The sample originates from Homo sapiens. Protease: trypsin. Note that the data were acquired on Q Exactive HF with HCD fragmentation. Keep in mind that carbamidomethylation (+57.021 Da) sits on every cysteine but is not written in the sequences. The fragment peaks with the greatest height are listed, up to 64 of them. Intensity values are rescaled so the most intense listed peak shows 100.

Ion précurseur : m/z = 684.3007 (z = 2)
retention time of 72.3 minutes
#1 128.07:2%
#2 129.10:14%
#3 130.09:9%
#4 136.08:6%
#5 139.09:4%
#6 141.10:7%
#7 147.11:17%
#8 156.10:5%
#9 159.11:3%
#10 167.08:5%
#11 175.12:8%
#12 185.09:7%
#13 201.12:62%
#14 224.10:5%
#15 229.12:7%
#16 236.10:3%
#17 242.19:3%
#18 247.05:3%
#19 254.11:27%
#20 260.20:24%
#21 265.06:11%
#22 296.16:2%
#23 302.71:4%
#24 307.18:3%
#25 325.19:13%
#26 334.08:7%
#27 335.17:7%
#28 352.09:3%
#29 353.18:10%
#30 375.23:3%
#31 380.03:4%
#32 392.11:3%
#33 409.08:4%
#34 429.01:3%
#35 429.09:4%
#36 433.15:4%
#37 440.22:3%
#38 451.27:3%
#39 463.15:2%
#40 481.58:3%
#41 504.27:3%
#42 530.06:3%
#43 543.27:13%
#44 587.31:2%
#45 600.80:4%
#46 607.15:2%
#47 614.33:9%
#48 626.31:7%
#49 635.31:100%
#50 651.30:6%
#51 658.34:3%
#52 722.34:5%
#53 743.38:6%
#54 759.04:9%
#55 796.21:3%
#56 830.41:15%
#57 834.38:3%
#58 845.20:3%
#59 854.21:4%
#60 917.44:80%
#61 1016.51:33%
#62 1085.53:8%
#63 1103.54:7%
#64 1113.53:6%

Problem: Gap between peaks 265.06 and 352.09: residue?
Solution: That is a gap of 87.03, so it matches serine (S) (residue mass 87.03).

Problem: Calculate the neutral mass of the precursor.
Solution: 1366.587 Da, i.e. (m/z − 1.00728) × 2.

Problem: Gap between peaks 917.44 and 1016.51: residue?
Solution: A gap of 99.07 fits valine (V), residue mass 99.07.

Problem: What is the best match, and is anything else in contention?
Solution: S(ph)PSVSSEYYIR (99%)

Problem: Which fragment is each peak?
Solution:
| m/z | ion |
|---|---|
| 136.08 | Y immonium |
| 167.08 | b2-H3PO4 |
| 175.12 | y1 |
| 185.09 | internal PS |
| 247.05 | b2-H2O |
| 254.11 | b3-H3PO4 |
| 265.06 | b2 |
| 334.08 | b3-H2O |
| 352.09 | b3 |
| 353.18 | b4-H3PO4 |
| 433.15 | b4-H2O |
| 440.22 | b5-H3PO4 |
| 451.27 | y3 |
| 543.27 | y9-H2O 2+ |
| 600.80 | y10 2+ |
| 614.33 | y4 |
| 635.31 | precursor-H3PO4 2+ |
| 743.38 | y5 |
| 830.41 | y6 |
| 917.44 | y7 |
| 1016.51 | y8 |
| 1085.53 | y9-H2O |
| 1103.54 | y9 |

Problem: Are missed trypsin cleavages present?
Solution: Zero.

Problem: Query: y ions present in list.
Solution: y1, y3, y4, y5, y6, y7, y8, y9 and y10.

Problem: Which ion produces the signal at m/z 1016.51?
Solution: The signal at m/z 1016.51 corresponds to y8, namely the last 8 residues (VSSEYYIR), charge 1+.